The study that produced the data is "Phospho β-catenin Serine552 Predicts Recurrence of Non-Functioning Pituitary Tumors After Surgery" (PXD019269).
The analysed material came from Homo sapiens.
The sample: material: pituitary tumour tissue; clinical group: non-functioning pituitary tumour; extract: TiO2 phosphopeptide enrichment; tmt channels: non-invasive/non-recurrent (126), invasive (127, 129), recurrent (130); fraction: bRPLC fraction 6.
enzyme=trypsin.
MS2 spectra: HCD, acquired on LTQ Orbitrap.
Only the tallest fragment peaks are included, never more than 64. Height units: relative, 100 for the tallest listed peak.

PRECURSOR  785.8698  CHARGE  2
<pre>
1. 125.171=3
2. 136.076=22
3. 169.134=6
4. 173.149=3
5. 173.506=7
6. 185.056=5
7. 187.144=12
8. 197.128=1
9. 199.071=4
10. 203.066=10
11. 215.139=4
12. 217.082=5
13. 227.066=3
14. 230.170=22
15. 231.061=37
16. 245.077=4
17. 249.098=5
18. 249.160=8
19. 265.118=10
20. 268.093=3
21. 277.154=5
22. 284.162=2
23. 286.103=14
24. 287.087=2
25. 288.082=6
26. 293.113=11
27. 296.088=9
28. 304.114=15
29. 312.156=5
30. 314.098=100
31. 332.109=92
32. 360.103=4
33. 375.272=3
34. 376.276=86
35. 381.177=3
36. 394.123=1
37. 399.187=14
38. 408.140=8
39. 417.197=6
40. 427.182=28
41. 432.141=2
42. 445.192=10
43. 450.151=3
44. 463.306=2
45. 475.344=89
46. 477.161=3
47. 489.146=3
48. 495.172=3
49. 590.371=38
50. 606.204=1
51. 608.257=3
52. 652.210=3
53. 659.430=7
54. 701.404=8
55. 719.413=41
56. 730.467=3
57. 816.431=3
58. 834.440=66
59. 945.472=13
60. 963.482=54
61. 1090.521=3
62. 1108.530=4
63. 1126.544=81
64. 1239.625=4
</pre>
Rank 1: DDTIYEDEDVK(tmt)
Confidence in the match: confident, 99%
Runners-up: none close
PTMs: a TMT 6/10/11-plex tag on K11; Elemental formula: C64[13C]4H104N13[15N]O28; Calculated monoisotopic mass: 1569.7249 Da; Precursor mass error: +0.1 ppm; Share of listed intensity explained: 88%; Bond coverage: 9 of 10; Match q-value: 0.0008; Precursor neutral mass: 1569.725 Da; Order taken from the database: none
Labelled peaks:
m/z 376.276: y1
m/z 475.344: y2
m/z 590.371: y3
m/z 719.413: y4
m/z 834.440: y5
m/z 963.482: y6
m/z 1126.544: y7
m/z 1239.625: y8
m/z 231.061: b2
m/z 332.109: b3
m/z 445.192: b4
m/z 608.257: b5
m/z 701.404: y4-H2O
m/z 816.431: y5-H2O
m/z 945.472: y6-H2O
m/z 1108.530: y7-H2O
m/z 314.098: b3-H2O
m/z 427.182: b4-H2O
m/z 203.066: a2
m/z 304.114: a3
m/z 417.197: a4
m/z 187.144: int TI-CO
m/z 197.128: int TI-H2O
m/z 199.071: int DT-H2O
m/z 215.139: int TI
m/z 217.082: int DT
m/z 227.066: int ED-H2O
m/z 245.077: int ED
m/z 249.160: int IY-CO
m/z 265.118: int YE-CO
m/z 277.154: int IY
m/z 293.113: int YE
m/z 360.103: int DED
m/z 408.140: int YED
m/z 489.146: int EDED
m/z 136.076: imm. Y
m/z 230.170: cleaved tag